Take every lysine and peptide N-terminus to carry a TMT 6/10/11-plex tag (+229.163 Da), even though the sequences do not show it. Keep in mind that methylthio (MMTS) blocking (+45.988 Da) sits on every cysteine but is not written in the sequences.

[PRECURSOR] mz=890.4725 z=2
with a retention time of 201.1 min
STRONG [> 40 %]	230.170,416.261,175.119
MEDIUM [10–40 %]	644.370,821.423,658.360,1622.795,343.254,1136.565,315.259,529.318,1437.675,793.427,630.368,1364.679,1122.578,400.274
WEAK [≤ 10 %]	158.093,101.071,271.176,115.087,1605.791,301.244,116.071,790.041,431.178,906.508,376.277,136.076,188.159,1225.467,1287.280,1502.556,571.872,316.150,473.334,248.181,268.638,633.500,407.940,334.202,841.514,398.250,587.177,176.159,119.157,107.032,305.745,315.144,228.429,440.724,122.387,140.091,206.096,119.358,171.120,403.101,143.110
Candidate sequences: {"IGEEYISDLDQLR": "99%"}
Molecular formula: C75[13C]4H127N18[15N]O27
Calculated mass: 1778.9253 Da
Intensity explained: 67%
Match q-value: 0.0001
Protein match: Glycogen phosphorylase, muscle form (PYGM, P00489)
Residues: 508-520
Species: Oryctolagus cuniculus
Observed mass: 1778.930 Da
Fragment annotation: 230.170 (whole tag), 416.261 (y3), 175.119 (y1), 644.370 (y5), 821.423 (b5), 658.360 (b4), 343.254 (b1), 1136.565 (b8), 315.259 (a1), 529.318 (b3), 1437.675 (y12), 793.427 (a5), 630.368 (a4), 1364.679 (b10), 1122.578 (y9), 400.274 (b2), 158.093 (y1-NH3), 101.071 (immonium Q), 271.176 (y2-NH3), 431.178 (int SDLD), 136.076 (immonium Y), 316.150 (int ISD), 398.250 (y3-H2O)

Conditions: Organism(s): Oryctolagus cuniculus. LV myocardium lysed in SDC/urea, TCEP/MMTS, acetone precipitation, Lys-C/trypsin digestion, TMT 10-plex labelling and pooling, high-pH reversed-phase fractionation, microflow (HALO C18, 1 mm) or nanoflow LC on Q Exactive Plus, positive mode MS2. Experimental condition: strain: New Zealand White; material: left ventricular myocardium; tmt channels: daunorubicin-treated and saline control, 3 animals each. Digest: trypsin. Precursor fragmentation: HCD.